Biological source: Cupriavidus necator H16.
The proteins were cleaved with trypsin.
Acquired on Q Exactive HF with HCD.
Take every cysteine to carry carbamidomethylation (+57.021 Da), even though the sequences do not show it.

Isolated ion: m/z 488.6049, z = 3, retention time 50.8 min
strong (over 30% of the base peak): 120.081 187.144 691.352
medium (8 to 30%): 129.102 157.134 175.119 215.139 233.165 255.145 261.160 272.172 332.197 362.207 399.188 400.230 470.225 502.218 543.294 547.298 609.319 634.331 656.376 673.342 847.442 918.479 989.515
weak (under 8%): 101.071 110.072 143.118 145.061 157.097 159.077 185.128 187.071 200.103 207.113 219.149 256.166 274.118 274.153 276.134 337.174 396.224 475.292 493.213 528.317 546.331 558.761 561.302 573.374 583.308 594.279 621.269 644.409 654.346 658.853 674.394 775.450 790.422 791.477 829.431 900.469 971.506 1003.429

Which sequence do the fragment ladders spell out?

Since the precursor at m/z 488.6049 has charge 3+, its neutral mass is 1462.793 Da.

Beginning at water plus a proton (19.018), read the y ions from the C-terminus:
y1 175.119: +156.101 = R
y2 272.172: +97.053 = P
y3 400.230: +128.058 = Q
y4 547.298: +147.068 = F
y5 634.331: +87.033 = S
y6 691.352: +57.021 = G
y7 790.422: +99.070 = V
y8 847.442: +57.020 = G
y9 918.479: +71.037 = A
y10 989.515: +71.036 = A
Remainder from the last y ion to MH+: 474.29 = an open gap

The b ladder begins at 1.007 (a proton) and is read from the N-terminus:
b2 215.139: +214.132 = tentatively L/I + T, order unknown
b3 362.207: +147.068 = F
b4 475.292: +113.085 = L/I
b5 546.331: +71.039 = A

Combined: (214.132 Da)FLAAGVGSFQPR. These steps give only the mass of each gap. Read L as L or I.

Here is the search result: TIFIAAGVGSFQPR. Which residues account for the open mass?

- TI: calculated 214.132, observed 214.132
Calculated mass 1462.793 Da; observed 1462.793 Da.

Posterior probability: 99%
What each peak is:
101.07  immonium Q
120.08  immonium F
129.10  GV-CO internal
145.06  GS internal
157.10  GV internal
157.13  IA-CO internal
175.12  y1
185.13  IA internal
187.14  a2
200.10  AAG internal
215.14  b2
233.17  IF-CO internal
255.15  y2-NH3
256.17  IAA internal
261.16  IF internal
272.17  y2
274.15  y4^2
276.13  FQ internal
332.20  FIA internal
337.17  y6-H2O^2
362.21  b3
400.23  y3
475.29  b4
528.32  b5-H2O
543.29  y11-NH3^2
546.33  b5
547.30  y4
634.33  y5
656.38  b7-H2O
673.34  y6-H2O
691.35  y6
790.42  y7
829.43  y8-H2O
847.44  y8
900.47  y9-H2O
918.48  y9
971.51  y10-H2O
989.52  y10